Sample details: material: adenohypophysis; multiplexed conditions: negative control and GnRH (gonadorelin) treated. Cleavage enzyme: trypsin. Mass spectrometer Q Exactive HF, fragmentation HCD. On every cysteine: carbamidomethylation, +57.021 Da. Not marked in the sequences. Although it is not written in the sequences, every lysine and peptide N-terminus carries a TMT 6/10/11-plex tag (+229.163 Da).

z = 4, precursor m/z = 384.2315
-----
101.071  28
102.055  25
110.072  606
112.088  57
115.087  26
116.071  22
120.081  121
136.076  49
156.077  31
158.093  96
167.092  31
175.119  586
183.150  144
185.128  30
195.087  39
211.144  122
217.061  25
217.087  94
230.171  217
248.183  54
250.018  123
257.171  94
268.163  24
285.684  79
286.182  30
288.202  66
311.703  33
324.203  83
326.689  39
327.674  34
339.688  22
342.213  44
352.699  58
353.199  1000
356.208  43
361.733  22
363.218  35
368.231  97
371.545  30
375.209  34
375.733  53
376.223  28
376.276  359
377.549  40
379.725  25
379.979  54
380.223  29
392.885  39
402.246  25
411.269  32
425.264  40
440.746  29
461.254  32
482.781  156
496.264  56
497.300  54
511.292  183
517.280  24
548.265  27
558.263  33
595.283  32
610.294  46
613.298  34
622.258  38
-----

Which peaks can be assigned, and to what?
101.071 immonium Q, 110.072 immonium H, 112.088 immonium R-NH3, 230.171 whole tag, 257.171 y2^2+, 285.684 y3^2+, 311.703 b3^2+, 375.733 b4^2+, 376.276 y1, 379.725 p-H2O^4+, 379.979 p-NH3^4+, 425.264 b5^2+, 482.781 b6^2+, 511.292 b7^2+

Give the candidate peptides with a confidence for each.
RVHQVN(deam)GHK, 98%

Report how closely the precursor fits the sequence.
The theoretical m/z is 384.2308, which gives an error of +1.8 ppm.

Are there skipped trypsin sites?
1, namely after R1.